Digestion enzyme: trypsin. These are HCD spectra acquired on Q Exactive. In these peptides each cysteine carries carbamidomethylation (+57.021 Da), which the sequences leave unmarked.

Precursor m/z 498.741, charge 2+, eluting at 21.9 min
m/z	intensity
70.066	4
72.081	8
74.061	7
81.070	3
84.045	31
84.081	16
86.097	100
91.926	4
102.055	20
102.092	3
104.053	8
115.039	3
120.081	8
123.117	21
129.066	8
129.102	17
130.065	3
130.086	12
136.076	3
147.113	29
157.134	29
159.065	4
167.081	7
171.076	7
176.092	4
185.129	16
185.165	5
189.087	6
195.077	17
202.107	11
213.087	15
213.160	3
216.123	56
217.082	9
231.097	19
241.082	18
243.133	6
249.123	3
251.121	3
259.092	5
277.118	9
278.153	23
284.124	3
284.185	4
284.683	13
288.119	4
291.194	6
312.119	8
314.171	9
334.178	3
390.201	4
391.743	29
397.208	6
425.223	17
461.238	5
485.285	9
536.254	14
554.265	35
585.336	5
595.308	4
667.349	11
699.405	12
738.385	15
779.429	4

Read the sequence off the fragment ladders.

Since the precursor at m/z 498.741 has charge 2+, its neutral mass is 995.467 Da.

Here is the y series, read from the C-terminus and starting from water plus a proton (19.018):
y1 147.113: +128.095 = K
y2 278.153: +131.040 = M
y3 425.223: +147.070 = F
y4 554.265: +129.042 = E
y5 667.349: +113.084 = L/I
y6 738.385: +71.036 = A
Final y -> MH+: 258.09 = perhaps E + E

Combined: [gap 258.09]ALEFMK. These steps give only the mass of each gap. Any L could be I.

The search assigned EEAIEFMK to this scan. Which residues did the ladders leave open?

The gap of 258.09 is EE, calculated 258.085.
Calculated mass 995.463 Da; observed 995.467 Da.

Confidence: confident
Peak identities: 147.113 y1; 278.153 y2; 425.223 y3; 554.265 y4; 667.349 y5; 334.178 y5++; 738.385 y6; 259.092 b2; 129.102 y1-H2O; 130.086 y1-NH3; 536.254 y4-H2O; 241.082 b2-H2O; 312.119 b3-H2O; 102.055 a1; 231.097 a2; 157.134 AI-CO internal; 185.129 AI internal; 243.133 IE internal; 249.123 EF-CO internal; 277.118 EF internal; 314.171 EAI internal; 390.201 IEF internal; 461.238 AIEF internal; 84.045 E-H2O immonium; 84.081 K-NH3 immonium; 86.097 L/I immonium; 104.053 M immonium; 120.081 F immonium